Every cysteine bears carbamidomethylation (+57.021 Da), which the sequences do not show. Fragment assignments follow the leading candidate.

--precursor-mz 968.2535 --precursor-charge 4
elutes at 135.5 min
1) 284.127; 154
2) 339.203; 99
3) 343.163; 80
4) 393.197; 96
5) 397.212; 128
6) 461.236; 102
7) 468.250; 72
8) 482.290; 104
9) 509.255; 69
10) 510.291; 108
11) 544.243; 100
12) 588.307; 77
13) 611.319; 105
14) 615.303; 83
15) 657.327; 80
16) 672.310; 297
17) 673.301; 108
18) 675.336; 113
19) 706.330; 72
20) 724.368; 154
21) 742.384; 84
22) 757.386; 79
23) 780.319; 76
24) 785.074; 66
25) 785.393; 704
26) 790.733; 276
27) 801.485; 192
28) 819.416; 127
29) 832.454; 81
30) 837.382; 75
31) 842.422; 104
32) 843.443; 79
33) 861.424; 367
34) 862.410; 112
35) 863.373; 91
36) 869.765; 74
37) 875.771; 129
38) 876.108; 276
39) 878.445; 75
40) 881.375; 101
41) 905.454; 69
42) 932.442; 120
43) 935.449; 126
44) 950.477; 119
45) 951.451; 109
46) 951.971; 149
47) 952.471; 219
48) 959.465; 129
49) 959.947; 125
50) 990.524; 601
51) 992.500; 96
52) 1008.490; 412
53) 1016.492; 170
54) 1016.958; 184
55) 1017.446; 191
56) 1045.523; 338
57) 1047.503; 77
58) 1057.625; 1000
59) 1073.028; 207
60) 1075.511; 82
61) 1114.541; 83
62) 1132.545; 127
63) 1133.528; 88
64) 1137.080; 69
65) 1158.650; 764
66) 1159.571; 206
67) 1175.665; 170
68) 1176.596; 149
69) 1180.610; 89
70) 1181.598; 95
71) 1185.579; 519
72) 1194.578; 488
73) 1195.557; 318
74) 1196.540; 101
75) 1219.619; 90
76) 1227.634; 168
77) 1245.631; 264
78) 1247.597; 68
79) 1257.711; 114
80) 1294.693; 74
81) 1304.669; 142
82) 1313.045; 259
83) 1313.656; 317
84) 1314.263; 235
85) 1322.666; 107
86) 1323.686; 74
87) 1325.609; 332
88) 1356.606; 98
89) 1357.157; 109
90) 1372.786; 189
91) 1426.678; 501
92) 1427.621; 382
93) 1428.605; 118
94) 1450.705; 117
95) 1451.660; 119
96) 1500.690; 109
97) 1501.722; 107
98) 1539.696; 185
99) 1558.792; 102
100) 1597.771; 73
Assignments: 785.39 b7; 990.52 y10; 1185.58 y23++; 1325.61 b12-NH3; 876.11 y26+++ 13C; 790.73 y23+++; 1245.63 b11; 952.47 y19++ 13C; 1073.03 y21++; 1016.49 y20++; 1227.63 y24-NH3++; 1176.60 y23-H2O++; 951.97 y19++; 1304.67 y13-H2O; 875.77 y26+++; 1322.67 y13; 461.24 int(PYLS); 339.20 int(PQL); 657.33 b6; 757.39 a7; 843.44 y25+++; 588.31 y12++; 878.45 y18++; 1597.77 b15; 1137.08 y22++
Candidate: IPPDAYQPYLSPGTPQLEFSAFGAFGKPSSLSTAEAK, strong
Modifications: none | Elemental formula: C179H265N41O55 | Precursor mass error: +16.8 ppm | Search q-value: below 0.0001 | Protein match: Mitotic interactor and substrate of PLK1 (MISP, Q8IVT2) | Organism: Homo sapiens | Precursor neutral mass: 3868.985 Da

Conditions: The sample comes from Homo sapiens. Enzyme: trypsin. How were the spectra acquired? On Q Exactive, using HCD.